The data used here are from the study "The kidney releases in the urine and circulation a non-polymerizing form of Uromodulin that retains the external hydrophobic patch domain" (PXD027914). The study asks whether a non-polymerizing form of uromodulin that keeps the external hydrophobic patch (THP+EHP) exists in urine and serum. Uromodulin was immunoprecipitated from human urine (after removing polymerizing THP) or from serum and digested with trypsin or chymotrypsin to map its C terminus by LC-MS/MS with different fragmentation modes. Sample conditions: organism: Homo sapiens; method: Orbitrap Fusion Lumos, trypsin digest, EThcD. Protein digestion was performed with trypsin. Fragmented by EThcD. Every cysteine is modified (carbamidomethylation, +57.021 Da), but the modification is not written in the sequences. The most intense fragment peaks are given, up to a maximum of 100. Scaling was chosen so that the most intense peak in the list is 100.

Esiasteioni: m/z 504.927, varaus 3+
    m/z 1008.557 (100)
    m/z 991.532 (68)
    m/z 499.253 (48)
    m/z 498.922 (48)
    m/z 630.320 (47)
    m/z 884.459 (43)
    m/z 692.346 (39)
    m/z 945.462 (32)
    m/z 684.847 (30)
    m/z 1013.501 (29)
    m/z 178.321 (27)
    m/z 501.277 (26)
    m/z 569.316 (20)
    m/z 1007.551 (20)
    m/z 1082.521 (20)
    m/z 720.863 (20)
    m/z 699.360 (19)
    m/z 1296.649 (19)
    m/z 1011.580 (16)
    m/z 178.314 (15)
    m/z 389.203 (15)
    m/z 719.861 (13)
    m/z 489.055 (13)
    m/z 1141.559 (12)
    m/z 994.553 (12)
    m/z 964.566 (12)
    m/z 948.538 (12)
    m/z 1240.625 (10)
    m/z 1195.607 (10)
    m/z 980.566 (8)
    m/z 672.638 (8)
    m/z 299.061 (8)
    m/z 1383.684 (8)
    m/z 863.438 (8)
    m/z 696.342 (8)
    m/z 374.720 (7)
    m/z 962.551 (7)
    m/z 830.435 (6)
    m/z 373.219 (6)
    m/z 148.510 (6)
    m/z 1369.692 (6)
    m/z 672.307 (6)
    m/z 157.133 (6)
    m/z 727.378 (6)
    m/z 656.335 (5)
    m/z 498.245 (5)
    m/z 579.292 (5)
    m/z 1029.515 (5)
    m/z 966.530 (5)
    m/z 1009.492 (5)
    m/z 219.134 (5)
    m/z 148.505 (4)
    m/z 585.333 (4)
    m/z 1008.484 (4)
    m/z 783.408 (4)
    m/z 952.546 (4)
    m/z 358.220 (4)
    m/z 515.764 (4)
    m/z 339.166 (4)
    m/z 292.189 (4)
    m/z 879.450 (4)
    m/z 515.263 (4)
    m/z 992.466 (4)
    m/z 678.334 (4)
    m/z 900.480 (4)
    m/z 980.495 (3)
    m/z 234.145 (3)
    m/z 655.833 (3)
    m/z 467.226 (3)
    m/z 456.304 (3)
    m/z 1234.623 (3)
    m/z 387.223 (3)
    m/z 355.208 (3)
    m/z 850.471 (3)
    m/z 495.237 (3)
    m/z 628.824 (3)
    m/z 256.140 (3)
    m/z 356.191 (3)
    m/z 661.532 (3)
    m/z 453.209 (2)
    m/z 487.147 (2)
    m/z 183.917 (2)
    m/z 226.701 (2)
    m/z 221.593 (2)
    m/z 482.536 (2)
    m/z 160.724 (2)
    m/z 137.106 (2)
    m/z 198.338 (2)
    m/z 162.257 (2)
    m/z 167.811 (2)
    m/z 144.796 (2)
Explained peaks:
234.145 y2
585.333 y5
900.480 y8
1029.515 y9
515.263 y9++
579.292 y10++
628.824 y11++
569.316 z5
783.408 z7
884.459 z8
1013.501 z9
1141.559 z10
1240.625 z11
684.847 z12++
356.191 b3
373.219 c3
501.277 c4
630.320 c5
830.435 c7
945.462 c8
1082.521 c9
1195.607 c10
1296.649 c11
1383.684 c12
692.346 c12++
219.134 z2+H
1369.692 z12+H
339.166 b3-NH3
467.226 b4-NH3
498.922 precursor-H2O+++
499.253 precursor-NH3+++
453.209 internal-TVDH
515.764 y9++ 13C
Potential peptides: {"QQVQETVDHLTSK": 0.99}
Matched intensity: 49%
Neutral mass: 1511.759 Da
Residues the ladder does not order: none